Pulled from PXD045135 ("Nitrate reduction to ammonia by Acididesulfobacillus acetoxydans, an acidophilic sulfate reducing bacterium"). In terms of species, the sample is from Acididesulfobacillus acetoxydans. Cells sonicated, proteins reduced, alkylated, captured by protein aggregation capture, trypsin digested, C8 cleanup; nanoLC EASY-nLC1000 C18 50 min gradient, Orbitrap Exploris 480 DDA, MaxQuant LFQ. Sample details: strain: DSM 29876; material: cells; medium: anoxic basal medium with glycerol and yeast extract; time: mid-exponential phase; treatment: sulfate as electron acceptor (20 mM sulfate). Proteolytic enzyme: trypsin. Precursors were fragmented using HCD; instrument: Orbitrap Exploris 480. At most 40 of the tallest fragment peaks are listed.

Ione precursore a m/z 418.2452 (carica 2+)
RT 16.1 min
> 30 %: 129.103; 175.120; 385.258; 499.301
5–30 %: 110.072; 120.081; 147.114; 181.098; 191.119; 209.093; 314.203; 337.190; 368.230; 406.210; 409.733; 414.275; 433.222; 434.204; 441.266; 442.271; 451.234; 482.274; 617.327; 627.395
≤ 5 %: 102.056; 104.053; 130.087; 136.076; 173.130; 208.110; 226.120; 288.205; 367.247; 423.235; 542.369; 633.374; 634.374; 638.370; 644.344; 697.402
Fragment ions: 175.12 y1 | 208.11 b2-H2O | 209.09 b2-NH3 | 226.12 b2 | 288.21 y2 | 367.25 y3-H2O | 368.23 y3-NH3 | 385.26 y3 | 409.73 precursor-NH3++ | 423.24 a5 | 433.22 b5-H2O | 434.20 b5-NH3 | 451.23 b5 | 644.34 b7-NH3
First choice: PQGAPPLR [80%]